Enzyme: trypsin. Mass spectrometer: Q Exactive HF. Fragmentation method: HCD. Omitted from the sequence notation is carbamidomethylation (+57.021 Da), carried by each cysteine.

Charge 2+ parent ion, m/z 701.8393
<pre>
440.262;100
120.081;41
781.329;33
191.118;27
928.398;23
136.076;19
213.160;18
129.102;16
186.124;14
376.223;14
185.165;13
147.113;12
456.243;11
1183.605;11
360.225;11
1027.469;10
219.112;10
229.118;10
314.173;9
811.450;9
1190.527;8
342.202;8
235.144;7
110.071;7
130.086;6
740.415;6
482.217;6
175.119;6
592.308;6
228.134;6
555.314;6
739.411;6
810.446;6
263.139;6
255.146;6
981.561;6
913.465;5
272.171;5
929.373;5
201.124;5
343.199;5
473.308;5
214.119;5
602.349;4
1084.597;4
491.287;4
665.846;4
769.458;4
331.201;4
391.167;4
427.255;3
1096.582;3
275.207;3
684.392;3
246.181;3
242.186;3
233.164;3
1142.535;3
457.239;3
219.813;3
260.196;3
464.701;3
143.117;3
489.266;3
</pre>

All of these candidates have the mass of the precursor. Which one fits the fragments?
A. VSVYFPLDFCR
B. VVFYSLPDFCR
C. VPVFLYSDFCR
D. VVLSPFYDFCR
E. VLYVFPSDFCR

VLYVFPSDFCR, candidate E.

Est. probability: 0.90
Annotation: [(120.08, "Imm-F"), (136.08, "Imm-Y"), (175.12, "y1"), (185.17, "a2"), (213.16, "b2"), (376.22, "b3"), (391.17, "y6++"), (464.70, "y7++"), (482.22, "y3"), (781.33, "y6"), (928.40, "y7"), (1027.47, "y8"), (1190.53, "y9")]